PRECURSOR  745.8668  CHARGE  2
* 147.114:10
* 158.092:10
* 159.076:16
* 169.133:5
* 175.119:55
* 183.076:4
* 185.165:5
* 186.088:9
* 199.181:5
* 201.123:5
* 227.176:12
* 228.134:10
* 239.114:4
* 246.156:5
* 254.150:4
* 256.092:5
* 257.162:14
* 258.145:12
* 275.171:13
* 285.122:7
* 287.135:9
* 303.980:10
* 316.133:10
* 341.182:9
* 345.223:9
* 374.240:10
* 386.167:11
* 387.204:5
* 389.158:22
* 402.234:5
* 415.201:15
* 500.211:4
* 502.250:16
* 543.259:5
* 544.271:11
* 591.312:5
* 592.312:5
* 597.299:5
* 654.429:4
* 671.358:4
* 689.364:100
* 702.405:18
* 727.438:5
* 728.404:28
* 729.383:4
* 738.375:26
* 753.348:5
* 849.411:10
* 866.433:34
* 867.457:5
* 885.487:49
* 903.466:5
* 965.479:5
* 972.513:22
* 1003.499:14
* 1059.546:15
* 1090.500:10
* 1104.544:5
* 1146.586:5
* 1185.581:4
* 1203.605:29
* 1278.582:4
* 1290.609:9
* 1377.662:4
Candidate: ISADTHQFSVTER (almost certain)
Formula: C63H99N19O23; Bonds covered: 8 of 12; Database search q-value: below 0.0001; Precursor neutral mass: 1489.719 Da; Order not fixed by the main ion series: A3-D4, S9-E12
Annotated peaks:
158.092  y1-NH3
175.119  y1
201.123  b2
254.150  b3-H2O
287.135  y2-NH3
387.204  y3-H2O
502.250  y8(2+)
544.271  y9-NH3(2+)
591.312  y5
738.375  y6
753.348  b7
849.411  y7-NH3
866.433  y7
1003.499  y8
1104.544  y9
1290.609  y11
1377.662  y12
Looks chimeric with: SAQGSSSPVPSMVQK (2+, m/z 745.37): y1 147.114, b2 159.076, y2 275.171, y3 374.240, y5 592.312, y6 689.364, y8 885.487, y9 972.513, y10 1059.546, y11 1146.586, y12 1203.605

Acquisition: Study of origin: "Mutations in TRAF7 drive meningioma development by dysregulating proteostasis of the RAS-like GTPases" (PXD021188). Sample source (organism): Homo sapiens. Tryptic digests of meningeal cells; about 3 µg peptides on an Ultimate 3000 RSLCnano with in-house C18 column and 140 min gradient, coupled to a Q Exactive HF; data-dependent top-16 acquisition, positive mode, HCD. Digest: trypsin. Data acquired on Q Exactive HF.